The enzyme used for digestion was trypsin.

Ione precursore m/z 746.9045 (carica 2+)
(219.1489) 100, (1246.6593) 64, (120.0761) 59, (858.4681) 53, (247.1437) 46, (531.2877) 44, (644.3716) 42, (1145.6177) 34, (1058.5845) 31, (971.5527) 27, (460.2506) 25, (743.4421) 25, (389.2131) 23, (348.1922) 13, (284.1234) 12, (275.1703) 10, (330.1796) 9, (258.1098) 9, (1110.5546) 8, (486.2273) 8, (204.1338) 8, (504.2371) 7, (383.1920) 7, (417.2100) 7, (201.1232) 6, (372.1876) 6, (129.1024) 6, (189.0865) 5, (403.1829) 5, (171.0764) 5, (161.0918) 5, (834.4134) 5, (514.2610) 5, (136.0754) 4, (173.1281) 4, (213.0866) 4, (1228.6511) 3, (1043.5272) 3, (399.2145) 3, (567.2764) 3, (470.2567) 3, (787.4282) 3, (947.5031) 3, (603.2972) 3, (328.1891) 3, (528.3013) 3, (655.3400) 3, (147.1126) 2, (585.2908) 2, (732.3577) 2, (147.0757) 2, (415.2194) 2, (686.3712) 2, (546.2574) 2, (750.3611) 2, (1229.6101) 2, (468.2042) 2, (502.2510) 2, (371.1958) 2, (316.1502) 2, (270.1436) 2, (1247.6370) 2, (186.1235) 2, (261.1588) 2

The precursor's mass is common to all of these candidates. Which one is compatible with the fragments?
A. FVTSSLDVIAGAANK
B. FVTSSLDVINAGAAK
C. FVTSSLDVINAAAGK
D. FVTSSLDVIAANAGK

(D)
Counting the matched b and y ions gives 14 for A, 12 for B, 14 for C and 16 for D.

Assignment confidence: 99%
Annotation: 129.10 = y1-H2O, 147.11 = y1, 161.09 = int(TS-CO), 171.08 = int(TS-H2O), 173.13 = int(VT-CO), 186.12 = y2-H2O, 189.09 = int(TS), 201.12 = int(VT), 204.13 = y2, 219.15 = a2, 247.14 = b2, 275.17 = y3, 316.15 = int(SLD), 328.19 = int(LDV), 330.18 = b3-H2O, 348.19 = b3, 372.19 = y4-NH3, 389.21 = y4, 403.18 = int(SSLD), 415.22 = int(SLDV), 417.21 = b4-H2O, 460.25 = y5, 514.26 = y6-NH3, 531.29 = y6, 644.37 = y7, 732.36 = b7-H2O, 743.44 = y8, 750.36 = b7, 858.47 = y9, 971.55 = y10, 1058.58 = y11, 1145.62 = y12, 1228.65 = y13-H2O, 1246.66 = y13